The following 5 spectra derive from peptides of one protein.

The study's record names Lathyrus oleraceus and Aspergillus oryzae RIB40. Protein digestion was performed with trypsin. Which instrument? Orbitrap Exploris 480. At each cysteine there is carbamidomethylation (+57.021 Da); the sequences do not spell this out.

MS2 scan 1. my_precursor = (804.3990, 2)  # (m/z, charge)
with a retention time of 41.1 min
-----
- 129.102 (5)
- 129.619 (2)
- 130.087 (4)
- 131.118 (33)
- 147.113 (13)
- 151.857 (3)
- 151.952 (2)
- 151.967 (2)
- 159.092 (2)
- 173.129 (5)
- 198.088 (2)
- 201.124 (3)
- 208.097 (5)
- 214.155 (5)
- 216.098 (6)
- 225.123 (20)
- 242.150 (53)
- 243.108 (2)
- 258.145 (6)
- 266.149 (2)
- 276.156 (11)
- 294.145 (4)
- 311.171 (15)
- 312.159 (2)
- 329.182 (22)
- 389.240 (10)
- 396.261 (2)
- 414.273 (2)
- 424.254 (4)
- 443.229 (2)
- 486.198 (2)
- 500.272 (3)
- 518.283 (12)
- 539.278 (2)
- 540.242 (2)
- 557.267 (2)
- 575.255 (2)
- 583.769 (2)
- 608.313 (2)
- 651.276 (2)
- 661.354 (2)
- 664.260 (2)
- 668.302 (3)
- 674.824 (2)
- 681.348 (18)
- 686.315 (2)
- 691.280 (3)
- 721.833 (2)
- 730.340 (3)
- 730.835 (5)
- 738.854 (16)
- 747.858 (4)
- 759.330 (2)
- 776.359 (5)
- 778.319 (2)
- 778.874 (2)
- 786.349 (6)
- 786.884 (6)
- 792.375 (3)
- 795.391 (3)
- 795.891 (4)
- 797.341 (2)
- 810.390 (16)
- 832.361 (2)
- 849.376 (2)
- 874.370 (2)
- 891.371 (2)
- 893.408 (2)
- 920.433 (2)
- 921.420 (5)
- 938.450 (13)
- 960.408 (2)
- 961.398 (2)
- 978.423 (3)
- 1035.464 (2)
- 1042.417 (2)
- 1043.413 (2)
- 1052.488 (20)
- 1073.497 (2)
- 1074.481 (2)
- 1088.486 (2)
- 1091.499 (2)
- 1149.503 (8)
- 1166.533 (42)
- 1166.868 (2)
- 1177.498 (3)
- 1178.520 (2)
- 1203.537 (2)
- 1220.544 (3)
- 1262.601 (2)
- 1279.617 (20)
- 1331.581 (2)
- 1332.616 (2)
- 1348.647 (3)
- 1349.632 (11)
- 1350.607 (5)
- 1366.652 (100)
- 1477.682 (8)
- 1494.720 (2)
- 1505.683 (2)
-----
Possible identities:
1) IQSLNNQEYELEK (almost certain, 99%)
Fragment assignments:
y_1-H2O+	129.102
y_1-NH3+	130.087
y_1+	147.113
SL-CO internal	173.129
QS-H2O internal	198.088
SL internal	201.124
a_2+	214.155
QS internal	216.098
b_2-NH3+	225.123
b_2+	242.150
NQ internal	243.108
y_2-H2O+	258.145
y_2+	276.156
b_3-H2O+	311.171
b_3-NH3+	312.159
b_3+	329.182
y_3+	389.240
b_4-H2O+	424.254
NNQE internal	486.198
y_4-H2O+	500.272
y_4+	518.283
b_5-NH3+	539.278
y_9-NH3++	575.255
y_9++	583.769
y_11-H2O++	674.824
y_5+	681.348
y_12-H2O++	738.854
y_12++	747.858
y_6-H2O+	792.375
precursor-H2O++	795.391
precursor-NH3++	795.891
y_6+	810.390
y_7-H2O+	920.433
y_7-NH3+	921.420
y_7+	938.450
y_8-NH3+	1035.464
y_8+	1052.488
b_9-NH3+	1073.497
y_9-NH3+	1149.503
y_9+	1166.533
y_10-NH3+	1262.601
y_10+	1279.617
y_11-H2O+	1348.647
y_11-NH3+	1349.632
y_11+	1366.652
y_12-NH3+	1477.682
y_12+	1494.720

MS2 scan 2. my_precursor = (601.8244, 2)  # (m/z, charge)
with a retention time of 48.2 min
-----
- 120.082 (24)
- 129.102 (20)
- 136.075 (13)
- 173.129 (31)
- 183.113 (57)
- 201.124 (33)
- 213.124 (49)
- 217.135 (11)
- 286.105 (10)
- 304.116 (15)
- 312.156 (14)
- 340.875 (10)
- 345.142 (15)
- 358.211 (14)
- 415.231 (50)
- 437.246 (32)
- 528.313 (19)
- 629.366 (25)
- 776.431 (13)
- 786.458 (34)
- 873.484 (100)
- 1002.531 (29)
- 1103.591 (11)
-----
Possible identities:
1) VTEPFTIGPNK (almost certain, 99%)
Fragment assignments:
F immonium	120.082
y_1-H2O+	129.102
a_2+	173.129
b_2-H2O+	183.113
b_2+	201.124
b_3-H2O+	312.156
y_3+	358.211
y_4+	415.231
y_8++	437.246
y_5+	528.313
y_6+	629.366
y_7+	776.431
y_8+	873.484
y_9+	1002.531
y_10+	1103.591

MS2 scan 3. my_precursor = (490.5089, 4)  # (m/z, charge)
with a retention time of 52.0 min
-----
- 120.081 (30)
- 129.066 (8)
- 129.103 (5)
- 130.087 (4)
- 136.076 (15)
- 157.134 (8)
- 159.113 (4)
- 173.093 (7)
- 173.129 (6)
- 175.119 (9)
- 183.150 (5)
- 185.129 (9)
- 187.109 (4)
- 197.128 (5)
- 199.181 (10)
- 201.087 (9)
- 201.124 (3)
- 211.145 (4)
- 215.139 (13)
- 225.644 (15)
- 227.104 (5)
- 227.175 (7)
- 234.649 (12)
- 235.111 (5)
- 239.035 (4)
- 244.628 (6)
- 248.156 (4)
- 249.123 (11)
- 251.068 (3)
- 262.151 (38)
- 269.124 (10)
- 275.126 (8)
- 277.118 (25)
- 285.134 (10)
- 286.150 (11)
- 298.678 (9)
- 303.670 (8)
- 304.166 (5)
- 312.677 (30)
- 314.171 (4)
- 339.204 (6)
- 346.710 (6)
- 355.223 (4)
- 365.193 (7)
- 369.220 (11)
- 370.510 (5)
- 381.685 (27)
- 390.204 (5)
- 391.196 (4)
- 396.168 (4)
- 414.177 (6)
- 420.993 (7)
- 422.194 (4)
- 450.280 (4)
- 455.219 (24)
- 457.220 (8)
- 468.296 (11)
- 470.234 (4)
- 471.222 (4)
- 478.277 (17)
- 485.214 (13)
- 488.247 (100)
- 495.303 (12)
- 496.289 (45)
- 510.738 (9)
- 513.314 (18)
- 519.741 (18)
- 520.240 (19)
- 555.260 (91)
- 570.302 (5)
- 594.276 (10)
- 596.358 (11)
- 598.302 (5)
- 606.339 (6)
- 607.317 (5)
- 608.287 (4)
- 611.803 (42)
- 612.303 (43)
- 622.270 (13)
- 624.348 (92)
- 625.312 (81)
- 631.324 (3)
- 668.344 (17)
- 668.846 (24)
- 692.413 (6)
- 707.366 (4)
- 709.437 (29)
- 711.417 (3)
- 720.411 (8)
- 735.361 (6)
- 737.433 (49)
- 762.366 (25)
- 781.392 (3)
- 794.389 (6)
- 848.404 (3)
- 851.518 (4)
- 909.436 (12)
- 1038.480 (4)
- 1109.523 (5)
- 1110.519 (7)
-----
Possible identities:
1) ERPLQLLAEFHHPESR (almost certain, 99%)
Fragment assignments:
F immonium	120.081
LA-CO internal	157.134
AE-CO internal	173.093
y_1+	175.119
PL-CO internal	183.150
LA internal	185.129
LL-CO internal	199.181
AE internal	201.087
PL internal	211.145
PE internal	227.104
LL internal	227.175
y_4++	244.628
EF-CO internal	249.123
y_2+	262.151
b_2-NH3+	269.124
HH internal	275.126
EF internal	277.118
FH internal	285.134
b_2+	286.150
b_5-H2O++	303.670
b_5-NH3++	304.166
b_5++	312.677
LAE internal	314.171
PLQ internal	339.204
b_3-H2O+	365.193
b_6++	369.220
y_9+++	370.510
y_6++	381.685
y_3+	391.196
EFH-H2O internal	396.168
EFH internal	414.177
FHH internal	422.194
y_7++	455.219
a_4+	468.296
y_4-H2O+	470.234
y_4-NH3+	471.222
b_4-H2O+	478.277
AEFH internal	485.214
y_4+	488.247
RPLQ internal	495.303
b_4+	496.289
y_8-H2O++	510.738
y_8++	519.741
y_8++ 13C	520.240
y_9++	555.260
b_5-H2O+	606.339
b_5-NH3+	607.317
y_5-NH3+	608.287
y_10++	611.803
y_10++ 13C	612.303
b_5+	624.348
y_5+	625.312
y_11++	668.344
y_11++ 13C	668.846
a_6+	709.437
b_6-NH3+	720.411
b_6+	737.433
y_6+	762.366
y_7+	909.436
y_8+	1038.480
y_9+	1109.523
y_9+ 13C	1110.519

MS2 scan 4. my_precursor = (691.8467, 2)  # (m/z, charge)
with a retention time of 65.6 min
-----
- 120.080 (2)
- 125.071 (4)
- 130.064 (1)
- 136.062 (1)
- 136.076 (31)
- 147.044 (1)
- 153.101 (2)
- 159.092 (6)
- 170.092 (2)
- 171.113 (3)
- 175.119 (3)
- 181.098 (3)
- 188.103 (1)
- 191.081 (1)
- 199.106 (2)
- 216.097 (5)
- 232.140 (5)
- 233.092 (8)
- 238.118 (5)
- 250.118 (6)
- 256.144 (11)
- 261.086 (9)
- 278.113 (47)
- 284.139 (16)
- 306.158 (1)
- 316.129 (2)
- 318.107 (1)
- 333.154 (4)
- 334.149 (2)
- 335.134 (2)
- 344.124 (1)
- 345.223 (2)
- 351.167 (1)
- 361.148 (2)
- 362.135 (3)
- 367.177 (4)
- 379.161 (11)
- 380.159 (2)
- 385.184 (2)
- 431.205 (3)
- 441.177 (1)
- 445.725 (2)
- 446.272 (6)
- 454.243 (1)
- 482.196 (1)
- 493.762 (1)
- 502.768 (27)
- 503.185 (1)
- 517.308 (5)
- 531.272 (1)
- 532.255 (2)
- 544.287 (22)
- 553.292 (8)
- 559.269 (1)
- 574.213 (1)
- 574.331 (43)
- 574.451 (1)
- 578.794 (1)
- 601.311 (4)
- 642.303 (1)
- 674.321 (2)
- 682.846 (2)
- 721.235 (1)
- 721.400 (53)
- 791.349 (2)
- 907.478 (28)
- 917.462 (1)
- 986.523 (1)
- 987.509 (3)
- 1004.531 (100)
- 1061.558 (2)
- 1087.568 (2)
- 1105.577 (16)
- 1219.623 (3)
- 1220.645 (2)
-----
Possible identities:
1) YNTPWFGATIGR (almost certain, 99%)
Fragment assignments:
F immonium	120.080
Y immonium	136.076
W immonium	159.092
IG internal	171.113
y_1+	175.119
TP-H2O internal	181.098
NT-CO internal	188.103
TP internal	199.106
NT internal	216.097
y_2+	232.140
a_2+	250.118
PW-CO internal	256.144
b_2-NH3+	261.086
b_2+	278.113
PW internal	284.139
y_3+	345.223
a_3+	351.167
b_3-H2O+	361.148
b_3-NH3+	362.135
TPW-H2O internal	367.177
b_3+	379.161
TPW internal	385.184
PWF internal	431.205
y_8-NH3++	445.725
y_4+	446.272
y_8++	454.243
y_9-H2O++	493.762
y_9++	502.768
y_5+	517.308
TPWF internal	532.255
y_10-H2O++	544.287
y_10++	553.292
PWFGA internal	559.269
y_6+	574.331
y_11-H2O++	601.311
precursor-H2O++	682.846
y_7+	721.400
b_6-H2O+	791.349
y_8+	907.478
y_9-H2O+	986.523
y_9-NH3+	987.509
y_9+	1004.531
y_10-H2O+	1087.568
y_10+	1105.577
y_11+	1219.623

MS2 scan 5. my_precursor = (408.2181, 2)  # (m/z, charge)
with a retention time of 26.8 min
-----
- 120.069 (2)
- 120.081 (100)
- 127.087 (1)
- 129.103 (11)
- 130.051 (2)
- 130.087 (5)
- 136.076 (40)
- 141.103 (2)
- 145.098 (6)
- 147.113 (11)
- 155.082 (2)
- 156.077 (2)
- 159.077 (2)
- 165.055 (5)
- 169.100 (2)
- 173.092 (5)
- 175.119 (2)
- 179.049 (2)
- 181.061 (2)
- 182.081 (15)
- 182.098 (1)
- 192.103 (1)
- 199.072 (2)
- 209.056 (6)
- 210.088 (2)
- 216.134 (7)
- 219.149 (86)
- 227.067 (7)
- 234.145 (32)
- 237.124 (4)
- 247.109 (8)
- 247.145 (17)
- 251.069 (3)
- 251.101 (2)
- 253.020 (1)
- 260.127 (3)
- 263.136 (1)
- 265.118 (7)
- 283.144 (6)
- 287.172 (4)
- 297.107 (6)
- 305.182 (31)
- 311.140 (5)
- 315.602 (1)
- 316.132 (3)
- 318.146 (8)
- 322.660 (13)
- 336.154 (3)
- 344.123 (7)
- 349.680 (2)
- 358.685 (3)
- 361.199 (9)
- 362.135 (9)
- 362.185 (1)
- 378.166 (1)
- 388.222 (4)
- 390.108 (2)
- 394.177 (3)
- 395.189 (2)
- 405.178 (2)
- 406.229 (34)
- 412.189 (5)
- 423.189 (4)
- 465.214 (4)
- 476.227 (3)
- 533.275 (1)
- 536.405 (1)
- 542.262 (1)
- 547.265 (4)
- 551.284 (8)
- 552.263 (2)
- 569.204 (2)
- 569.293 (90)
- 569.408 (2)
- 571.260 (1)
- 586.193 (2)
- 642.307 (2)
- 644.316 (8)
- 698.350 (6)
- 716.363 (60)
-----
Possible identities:
1) VFYTASK (almost certain, 99%)
Fragment assignments:
F immonium	120.081
y_1-H2O+	129.103
y_1-NH3+	130.087
Y immonium	136.076
TA-CO internal	145.098
y_1+	147.113
TA-H2O internal	155.082
AS internal	159.077
TA internal	173.092
y_2-H2O+	216.134
a_2+	219.149
y_2+	234.145
YT-CO internal	237.124
YT-H2O internal	247.109
b_2+	247.145
TAS internal	260.127
YT internal	265.118
FY-CO internal	283.144
y_3-H2O+	287.172
y_3+	305.182
FY internal	311.140
YTA-H2O internal	318.146
YTA internal	336.154
y_6-H2O++	349.680
y_6++	358.685
y_4-H2O+	388.222
FYT-H2O internal	394.177
y_4+	406.229
FYT internal	412.189
YTAS internal	423.189
y_5-H2O+	551.284
y_5-NH3+	552.263
y_5+	569.293
y_6-H2O+	698.350
y_6+	716.363

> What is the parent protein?
DNA, SC020 (AO090020000042, Q2U576, Aspergillus oryzae).

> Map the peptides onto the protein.
YNTPWFGATIGR (39-50), IQSLNNQEYELEK (60-72), VFYTASK (126-132), VTEPFTIGPNK (205-215), ERPLQLLAEFHHPESR (237-252).

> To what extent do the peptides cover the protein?
The coverage comes to 59 of 330 residues, or 18%.